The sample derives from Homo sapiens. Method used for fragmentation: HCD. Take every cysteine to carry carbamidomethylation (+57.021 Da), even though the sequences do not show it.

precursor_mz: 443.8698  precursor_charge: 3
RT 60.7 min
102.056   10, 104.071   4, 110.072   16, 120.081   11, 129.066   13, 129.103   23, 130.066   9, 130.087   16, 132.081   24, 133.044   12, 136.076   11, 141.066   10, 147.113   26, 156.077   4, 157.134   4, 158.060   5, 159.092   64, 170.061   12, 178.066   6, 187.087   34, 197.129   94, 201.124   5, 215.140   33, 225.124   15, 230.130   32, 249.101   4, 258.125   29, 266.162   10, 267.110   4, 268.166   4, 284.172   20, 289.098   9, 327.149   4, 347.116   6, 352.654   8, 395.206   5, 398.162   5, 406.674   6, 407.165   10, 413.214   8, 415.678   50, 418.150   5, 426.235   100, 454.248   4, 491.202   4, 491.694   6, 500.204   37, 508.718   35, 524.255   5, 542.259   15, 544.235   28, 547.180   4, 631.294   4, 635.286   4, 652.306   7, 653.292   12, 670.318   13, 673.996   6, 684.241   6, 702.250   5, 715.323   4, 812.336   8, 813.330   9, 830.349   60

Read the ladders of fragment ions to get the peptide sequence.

Precursor m/z 443.8698 at 3+ works out to 1328.588 Da neutral mass.

With water plus a proton (19.018) as the starting point, the y ladder from the C-terminus reads:
y1 147.113: +128.095 = K
y2 284.172: +137.059 = H
y3 413.214: +129.042 = E
y4 542.259: +129.045 = E
y5 670.318: +128.059 = Q
y6 830.349: +160.031 = C(+57.02)
Beyond the last y ion, up to the whole peptide (MH+): 499.25 = an open gap

These steps get as far as {499.25}CQEEHK, leaving the gaps open.

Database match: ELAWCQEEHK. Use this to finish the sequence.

The gap of 499.25 is ELAW, calculated 499.243.
Calculated mass 1328.582 Da; observed 1328.588 Da.

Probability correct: 0.99
Assigned peaks: 102.056 a1, 110.072 immonium H, 129.103 y1-H2O, 130.087 y1-NH3, 133.044 immonium C(cam), 147.113 y1, 159.092 immonium W, 215.140 a2, 225.124 b2-H2O, 230.130 internal-AW-CO, 249.101 internal-EH-H2O, 258.125 internal-AW, 266.162 y2-H2O, 267.110 internal-EH, 284.172 y2, 289.098 internal-CQ, 327.149 y5-NH3(2+), 347.116 internal-WC, 395.206 y3-H2O, 406.674 y6-H2O(2+), 407.165 y6-NH3(2+), 413.214 y3, 415.678 y6(2+), 500.204 y7-NH3(2+), 508.718 y7(2+), 542.259 y4, 544.235 y8(2+), 547.180 internal-CQEE, 652.306 y5-H2O, 653.292 y5-NH3, 670.318 y5, 812.336 y6-H2O, 830.349 y6